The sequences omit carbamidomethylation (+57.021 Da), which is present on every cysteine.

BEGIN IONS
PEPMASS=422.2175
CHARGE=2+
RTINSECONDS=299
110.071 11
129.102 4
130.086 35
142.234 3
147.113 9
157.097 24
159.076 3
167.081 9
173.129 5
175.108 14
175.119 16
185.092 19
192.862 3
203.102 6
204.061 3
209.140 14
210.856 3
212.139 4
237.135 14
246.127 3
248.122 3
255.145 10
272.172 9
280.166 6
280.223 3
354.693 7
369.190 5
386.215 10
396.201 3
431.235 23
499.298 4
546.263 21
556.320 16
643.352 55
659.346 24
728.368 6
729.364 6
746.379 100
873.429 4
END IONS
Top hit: PSLDQQR
Confidence: 90%
PTMs: none
Calculated monoisotopic mass: 842.4246 Da
Precursor error: -5.0 ppm
Explained intensity: 48%
Cleavages seen: 5 of 6
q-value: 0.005
Protein match: Inter-alpha-trypsin inhibitor heavy chain H3 (ITIH3, Q06033)
Residues: 228-234
Residues whose order the peaks leave open: none
Assignments:
a2	157.097
b2-H2O	167.081
y1	175.119
b2	185.092
b3-H2O	280.166
y3	431.235
y4	546.263
y5	659.346
y6-H2O	728.368
y6	746.379

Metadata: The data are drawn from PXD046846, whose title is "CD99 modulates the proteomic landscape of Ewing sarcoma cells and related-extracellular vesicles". Taxon: Homo sapiens. The study asks how silencing of the surface molecule CD99 changes the proteome of Ewing sarcoma cells and their extracellular vesicles. Stable CD99-silenced (shRNA) and scrambled-control TC-71 cells were compared by label-free proteomics. This deposit holds the vesicle runs: two variants, each with two biological replicates injected twice. Conditions of this sample: strain: TC-71; material: extracellular vesicles from cell culture medium; health: Ewing sarcoma; medium: IMDM with 10% vesicle-depleted fetal bovine serum; time: 24 h conditioning; extract: RIPA lysate, tryptic digest. Cleavage enzyme: trypsin. Data were collected on Q Exactive.